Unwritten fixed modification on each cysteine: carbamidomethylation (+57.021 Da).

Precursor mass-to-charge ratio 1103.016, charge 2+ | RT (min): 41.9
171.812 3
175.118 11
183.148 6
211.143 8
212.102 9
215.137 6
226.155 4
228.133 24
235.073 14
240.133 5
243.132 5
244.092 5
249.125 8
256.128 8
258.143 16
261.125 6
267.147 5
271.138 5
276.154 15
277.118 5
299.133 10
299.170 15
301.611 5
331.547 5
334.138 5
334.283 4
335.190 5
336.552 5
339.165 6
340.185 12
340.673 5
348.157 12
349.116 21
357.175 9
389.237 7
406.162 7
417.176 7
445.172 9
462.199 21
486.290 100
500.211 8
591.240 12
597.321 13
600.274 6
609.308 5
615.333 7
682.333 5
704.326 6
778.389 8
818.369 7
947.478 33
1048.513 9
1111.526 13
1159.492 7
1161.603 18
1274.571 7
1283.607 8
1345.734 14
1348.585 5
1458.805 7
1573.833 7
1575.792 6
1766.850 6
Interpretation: INAM[Dioxidation]IENIYGEFYEPLEK (prob. 90%)
Calculated mass: 2204.0347 Da
Cleavages seen: 11 of 17
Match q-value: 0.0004
Taxon: Flavobacterium johnsoniae
Measured neutral mass: 2204.017 Da
Assignments:
* 276.15 = y2
* 389.24 = y3
* 486.29 = y4
* 615.33 = y5
* 778.39 = y6
* 1111.53 = y9
* 228.13 = b2
* 299.17 = b3
* 462.20 = b4
* 704.33 = b6
* 818.37 = b7
* 258.14 = y2-H2O
* 597.32 = y5-H2O
* 445.17 = b4-NH3
* 183.15 = internal-PL-CO
* 211.14 = internal-PL
* 215.14 = internal-IE-CO
* 235.07 = internal-AM[Dioxidation]
* 243.13 = internal-IE
* 244.09 = internal-EN
* 249.13 = internal-M[Dioxidation]I-CO
* 277.12 = internal-M[Dioxidation]I
* 334.14 = internal-GEF
* 339.17 = internal-IEN-H2O
* 340.19 = internal-EPL
* 348.16 = internal-AM[Dioxidation]I
* 349.12 = internal-NAM[Dioxidation]
* 357.18 = internal-IEN
* 406.16 = internal-M[Dioxidation]IE

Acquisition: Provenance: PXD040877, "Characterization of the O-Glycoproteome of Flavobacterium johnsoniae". Sample organism: Flavobacterium johnsoniae UW101. The sample: strain: UW101; material: soluble fraction; extract: SDS-PAGE gel bands, trypsin digest. enzyme=trypsin. What were the spectra measured on? Orbitrap Fusion Lumos.